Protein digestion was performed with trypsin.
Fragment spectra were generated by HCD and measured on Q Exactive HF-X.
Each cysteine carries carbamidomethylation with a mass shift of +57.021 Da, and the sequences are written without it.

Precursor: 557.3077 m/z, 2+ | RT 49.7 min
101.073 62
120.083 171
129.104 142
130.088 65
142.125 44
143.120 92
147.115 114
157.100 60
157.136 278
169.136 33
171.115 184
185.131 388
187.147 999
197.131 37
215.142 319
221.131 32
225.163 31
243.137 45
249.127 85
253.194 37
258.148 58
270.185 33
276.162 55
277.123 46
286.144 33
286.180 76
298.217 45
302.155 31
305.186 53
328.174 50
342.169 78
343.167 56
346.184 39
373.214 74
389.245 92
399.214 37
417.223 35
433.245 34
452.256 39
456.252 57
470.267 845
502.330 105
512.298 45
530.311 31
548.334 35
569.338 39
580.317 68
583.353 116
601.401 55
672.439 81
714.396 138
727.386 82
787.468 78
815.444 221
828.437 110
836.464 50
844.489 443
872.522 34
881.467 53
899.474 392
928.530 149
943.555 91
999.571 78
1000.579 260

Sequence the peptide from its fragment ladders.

For precursor m/z 557.3077 and charge 2+: neutral mass 1112.601 Da.

Beginning at water plus a proton (19.018), read the y ions from the C-terminus:
y1 147.115: +128.097 = K
y3 305.186: +158.071 = possibly A + S, or G + T
y4 433.245: +128.059 = Q
y5 580.317: +147.072 = F
y6 727.386: +147.069 = F
y7 828.437: +101.051 = T
y8 899.474: +71.037 = A
Last y ion to MH+: 214.13 = possibly L/I + T

b ladder as read from the N-terminus, with a proton (1.007) as the base:
b2 215.142: +214.135 = possibly L/I + T
b3 286.180: +71.038 = A

Partial sequence: <214.135>ATFFQ<158.071>K.

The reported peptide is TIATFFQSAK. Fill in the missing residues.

214.135: TI, 214.132 by calculation
158.071: SA, 158.069 by calculation
Peptide mass: 1112.587 Da (calculated).

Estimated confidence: 0.99
Assignments: 187.147: a2; 899.474: y8; 215.142: b2; 120.083: imm. F; 129.104: y1-H2O; 147.115: y1; 828.437: y7; 727.386: y6; 286.180: b3; 580.317: y5; 130.088: y1-NH3; 101.073: imm. Q; 305.186: y3; 881.467: y8-H2O; 197.131: b2-H2O; 433.245: y4